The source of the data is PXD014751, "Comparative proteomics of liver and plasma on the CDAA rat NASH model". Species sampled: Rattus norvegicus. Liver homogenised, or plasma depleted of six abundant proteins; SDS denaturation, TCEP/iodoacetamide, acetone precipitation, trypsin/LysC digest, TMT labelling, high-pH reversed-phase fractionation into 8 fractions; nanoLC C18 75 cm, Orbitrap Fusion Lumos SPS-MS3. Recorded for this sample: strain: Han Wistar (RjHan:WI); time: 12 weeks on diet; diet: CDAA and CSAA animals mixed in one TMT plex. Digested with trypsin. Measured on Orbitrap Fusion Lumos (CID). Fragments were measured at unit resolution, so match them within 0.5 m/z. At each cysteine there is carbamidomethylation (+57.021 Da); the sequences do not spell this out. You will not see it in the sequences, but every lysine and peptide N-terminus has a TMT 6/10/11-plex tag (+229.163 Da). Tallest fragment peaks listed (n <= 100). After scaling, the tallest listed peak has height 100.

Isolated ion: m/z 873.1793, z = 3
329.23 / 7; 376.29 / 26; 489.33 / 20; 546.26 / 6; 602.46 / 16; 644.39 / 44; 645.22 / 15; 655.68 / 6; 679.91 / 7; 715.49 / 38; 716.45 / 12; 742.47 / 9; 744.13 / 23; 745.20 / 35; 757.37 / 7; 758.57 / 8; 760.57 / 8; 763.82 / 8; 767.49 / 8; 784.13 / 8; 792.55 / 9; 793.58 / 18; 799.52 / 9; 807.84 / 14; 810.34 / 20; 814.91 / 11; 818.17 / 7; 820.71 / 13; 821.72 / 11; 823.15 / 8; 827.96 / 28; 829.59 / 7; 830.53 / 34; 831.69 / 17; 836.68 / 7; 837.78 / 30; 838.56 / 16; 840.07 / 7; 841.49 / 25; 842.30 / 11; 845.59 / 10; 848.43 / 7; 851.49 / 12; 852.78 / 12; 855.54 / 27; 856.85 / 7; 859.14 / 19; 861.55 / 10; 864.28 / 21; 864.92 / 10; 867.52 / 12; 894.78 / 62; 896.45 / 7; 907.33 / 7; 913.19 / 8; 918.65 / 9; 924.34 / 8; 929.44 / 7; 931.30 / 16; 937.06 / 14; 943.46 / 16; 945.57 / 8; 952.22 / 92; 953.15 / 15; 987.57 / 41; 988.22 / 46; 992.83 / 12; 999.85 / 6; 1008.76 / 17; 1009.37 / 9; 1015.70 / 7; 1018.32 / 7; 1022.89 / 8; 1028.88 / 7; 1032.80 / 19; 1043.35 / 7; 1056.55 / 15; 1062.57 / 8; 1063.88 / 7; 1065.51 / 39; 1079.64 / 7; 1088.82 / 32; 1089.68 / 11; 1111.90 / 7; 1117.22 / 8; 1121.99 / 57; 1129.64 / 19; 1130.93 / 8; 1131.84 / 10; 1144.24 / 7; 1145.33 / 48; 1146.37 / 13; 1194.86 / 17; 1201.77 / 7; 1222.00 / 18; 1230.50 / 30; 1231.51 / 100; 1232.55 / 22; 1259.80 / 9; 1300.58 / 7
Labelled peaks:
376.29: y1 +K
489.33: y2 +I
602.46: y3 +I
715.49: y4 +I
830.53: y5 +D
945.57: y6 +D
745.20: y9^2+ +KVS
931.30: y13^2+
987.57: y14^2+ +L
1088.82: y16^2+ +SD
1145.33: y17^2+ +L
329.23: b1 +V
644.39: b4 +LSD
757.37: b5 +L
1129.64: b9
744.13: b10^2+ +K
793.58: b11^2+ +V
894.78: b13^2+ +SD
952.22: b14^2+ +D
1008.76: b15^2+ +I
1065.51: b16^2+ +I
1121.99: b17^2+ +I
1079.64: y16-18^2+
827.96: b12-18^2+
867.52: precursor-18^3+
645.22: b4 isotope
716.45: y4 isotope
831.69: y5 isotope
Best candidate: VLSDLGEGEKVSDDIIIK
Reliability: 99%
Chemical formula: C108[13C]12H204N23[15N]3O37
Mass error: -1.3 ppm
Intensity explained: 46%
Bonds covered: 13 of 17
Precursor neutral mass: 2616.516 Da